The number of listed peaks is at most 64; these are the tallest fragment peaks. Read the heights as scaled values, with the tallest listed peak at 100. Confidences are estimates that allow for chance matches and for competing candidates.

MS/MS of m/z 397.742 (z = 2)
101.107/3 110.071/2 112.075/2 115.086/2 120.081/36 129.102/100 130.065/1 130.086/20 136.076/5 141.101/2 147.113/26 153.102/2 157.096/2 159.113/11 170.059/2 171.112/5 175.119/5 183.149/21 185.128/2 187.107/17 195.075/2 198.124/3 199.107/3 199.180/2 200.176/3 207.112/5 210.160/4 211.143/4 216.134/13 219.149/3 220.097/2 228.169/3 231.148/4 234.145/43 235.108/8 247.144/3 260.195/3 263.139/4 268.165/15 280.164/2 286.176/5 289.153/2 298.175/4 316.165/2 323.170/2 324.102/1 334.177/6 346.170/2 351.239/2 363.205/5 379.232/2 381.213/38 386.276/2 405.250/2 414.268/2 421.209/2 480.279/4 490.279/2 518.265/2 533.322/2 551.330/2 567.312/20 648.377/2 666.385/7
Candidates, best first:
1) KVSVFSK (99%)
PTMs: none; Cleavages seen: 6 of 6; Measured neutral mass: 793.469 Da
Peaks accounted for:
m/z 129.102: y1-18
m/z 234.145: y2
m/z 381.213: y3
m/z 120.081: immonium F
m/z 147.113: y1
m/z 130.086: y1-17
m/z 567.312: y5
m/z 187.107: int VS
m/z 268.165: int VSV-18
m/z 216.134: y2-18
m/z 159.113: int VS-28
m/z 235.108: int FS
m/z 666.385: y6
m/z 334.177: int SVF
m/z 363.205: y3-18
m/z 207.112: int FS-28
m/z 286.176: int VSV
m/z 480.279: y4
m/z 298.175: b3-17
m/z 210.160: b2-18
m/z 211.143: b2-17
m/z 101.107: a1
m/z 200.176: a2
m/z 219.149: int VF-28
m/z 228.169: b2
m/z 247.144: int VF
m/z 316.165: int SVF-18
m/z 414.268: b4
m/z 386.276: a4
m/z 421.209: int SVFS
m/z 648.377: b6

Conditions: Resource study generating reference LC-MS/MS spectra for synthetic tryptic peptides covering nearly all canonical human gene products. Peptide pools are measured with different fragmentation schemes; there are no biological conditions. Conditions of this sample: run type: standard. The technique used to fragment the peptides was HCD. These are synthetic peptides, not a digest.